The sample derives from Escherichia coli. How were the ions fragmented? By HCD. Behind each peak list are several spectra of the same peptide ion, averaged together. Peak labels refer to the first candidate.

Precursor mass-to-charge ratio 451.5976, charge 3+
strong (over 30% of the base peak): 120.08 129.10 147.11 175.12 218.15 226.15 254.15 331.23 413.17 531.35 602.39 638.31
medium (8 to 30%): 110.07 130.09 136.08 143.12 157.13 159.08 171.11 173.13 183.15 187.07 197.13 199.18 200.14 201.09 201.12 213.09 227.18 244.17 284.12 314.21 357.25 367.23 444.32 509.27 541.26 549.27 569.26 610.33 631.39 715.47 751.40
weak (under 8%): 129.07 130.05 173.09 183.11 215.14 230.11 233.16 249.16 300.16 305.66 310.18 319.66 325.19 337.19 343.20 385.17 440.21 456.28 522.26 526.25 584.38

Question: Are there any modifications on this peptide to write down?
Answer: Modifications to report: none.

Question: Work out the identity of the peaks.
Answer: y(1) +K 147.11, y(2) +A 218.15, y(3) +L 331.23, y(4) +L 444.32, y(5) +S 531.35, y(6) +A 602.39, y(7) +I 715.47, b(2) +PK 226.15, b(5) +PDA 509.27, b(6) +E 638.31, b(6)^2 319.66, b(7) +I 751.40, y(1)-H2O 129.10, y(1)-NH3 130.09, y(2)-H2O 200.14, y(2)-NH3 201.12, y(3)-NH3 314.21, y(6)-H2O 584.38, a(6) 610.33, int AS 159.08, int AE-CO 173.09, int DA 187.07, int LL-CO 199.18, int AE 201.09, int PD 213.09, int LL 227.18, int PDA 284.12, int PDAE 413.17, int PDAEI 526.25

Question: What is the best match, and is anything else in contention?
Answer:
* PKPDAEIASLLAK (confidence 99%)

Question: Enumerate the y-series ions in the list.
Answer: y1, y2, y3, y4, y5, y6 and y7.

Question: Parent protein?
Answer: Uncharacterized protein YbcH (ybcH, P37325), residues 259 to 271.